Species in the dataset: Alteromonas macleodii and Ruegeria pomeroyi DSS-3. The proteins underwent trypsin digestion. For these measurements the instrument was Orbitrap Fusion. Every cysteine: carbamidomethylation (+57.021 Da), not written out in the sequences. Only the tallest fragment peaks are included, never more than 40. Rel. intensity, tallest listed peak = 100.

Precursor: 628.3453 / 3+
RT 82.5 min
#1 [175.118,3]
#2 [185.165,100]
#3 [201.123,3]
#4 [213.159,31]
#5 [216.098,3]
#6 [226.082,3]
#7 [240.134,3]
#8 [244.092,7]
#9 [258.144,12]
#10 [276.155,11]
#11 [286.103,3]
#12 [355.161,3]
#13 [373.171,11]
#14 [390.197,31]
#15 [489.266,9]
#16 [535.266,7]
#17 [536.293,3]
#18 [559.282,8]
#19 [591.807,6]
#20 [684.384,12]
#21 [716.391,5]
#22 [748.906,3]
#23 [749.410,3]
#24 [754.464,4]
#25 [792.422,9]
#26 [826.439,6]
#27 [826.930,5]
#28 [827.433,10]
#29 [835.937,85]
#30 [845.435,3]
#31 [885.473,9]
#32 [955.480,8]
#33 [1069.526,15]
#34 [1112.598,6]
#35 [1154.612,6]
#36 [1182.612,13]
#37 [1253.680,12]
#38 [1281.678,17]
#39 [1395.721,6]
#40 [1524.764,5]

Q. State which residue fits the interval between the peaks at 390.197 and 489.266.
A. The residue matching the gap of 99.069 is valine (V), residue mass 99.068.

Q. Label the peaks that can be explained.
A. 276.155 y(2) +EK, 390.197 y(3) +N, 489.266 y(4) +V, 716.391 y(6) +NL, 845.435 y(7) +E, 1112.598 y(10) +PAV, 684.384 y(12)^2 +VR, 748.906 y(13)^2 +E, 792.422 y(14)^2 +S, 835.937 y(15)^2 +S, 885.473 y(16)^2 +V, 213.159 b(2) +LV, 1281.678 b(12), 258.144 y(2)-H2O, 373.171 y(3)-NH3, 826.930 y(15)-H2O^2, 185.165 a(2), 1253.680 a(12), 216.098 internal-EN-CO, 226.082 internal-EN-H2O, 244.092 internal-EN, 749.410 y(13)^2+i

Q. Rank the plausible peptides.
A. {"LVSSEVRPAVENLVNEK": "99%"}

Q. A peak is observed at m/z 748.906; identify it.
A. m/z 748.906 is assigned as y(13)^2, that is, the last 13 residues (EVRPAVENLVNEK), charge 2+.

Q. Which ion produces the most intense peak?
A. Peak at m/z 185.165, assigned a(2): the first 2 residues (LV), charge 1+, minus CO.

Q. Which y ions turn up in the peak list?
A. y2, y3, y4, y6, y7, y10, y12, y13, y14, y15 and y16.